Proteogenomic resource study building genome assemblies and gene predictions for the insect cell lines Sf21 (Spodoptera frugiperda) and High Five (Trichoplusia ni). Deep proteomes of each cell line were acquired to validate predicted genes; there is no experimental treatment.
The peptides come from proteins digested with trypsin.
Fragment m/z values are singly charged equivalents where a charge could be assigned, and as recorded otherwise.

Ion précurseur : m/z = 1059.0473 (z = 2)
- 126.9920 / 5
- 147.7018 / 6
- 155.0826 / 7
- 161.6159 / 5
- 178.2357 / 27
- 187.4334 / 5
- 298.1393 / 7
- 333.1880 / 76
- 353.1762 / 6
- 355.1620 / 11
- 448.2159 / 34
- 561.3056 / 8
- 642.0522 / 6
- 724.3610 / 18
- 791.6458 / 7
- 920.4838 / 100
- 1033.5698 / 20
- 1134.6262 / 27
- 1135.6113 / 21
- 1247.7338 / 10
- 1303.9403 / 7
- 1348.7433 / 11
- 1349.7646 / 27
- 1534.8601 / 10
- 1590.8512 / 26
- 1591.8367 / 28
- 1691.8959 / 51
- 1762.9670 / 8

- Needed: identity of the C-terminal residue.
  Arginine (R)

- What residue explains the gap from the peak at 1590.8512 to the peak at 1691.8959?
  A residue mass of 101.0477, that of threonine (T), matches the observed gap of 101.0447.

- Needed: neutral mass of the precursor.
  It is 2116.080 Da, since (m/z − 1.00728) × 2 gives that value.

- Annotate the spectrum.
  155.08  b2
298.14  int(PEA)
333.19  y3
355.16  b4
448.22  y4
561.31  y5
724.36  y6
920.48  y8
1033.57  y9
1134.63  y10
1348.74  y12
1590.85  y15
1691.90  y16

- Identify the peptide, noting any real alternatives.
  GPEAATGGQTLTLPVYLN[+0.9840]SAR [very high, 99%]

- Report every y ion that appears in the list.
  y3, y4, y5, y6, y8, y9, y10, y12, y15 and y16.

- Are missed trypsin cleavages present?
  No.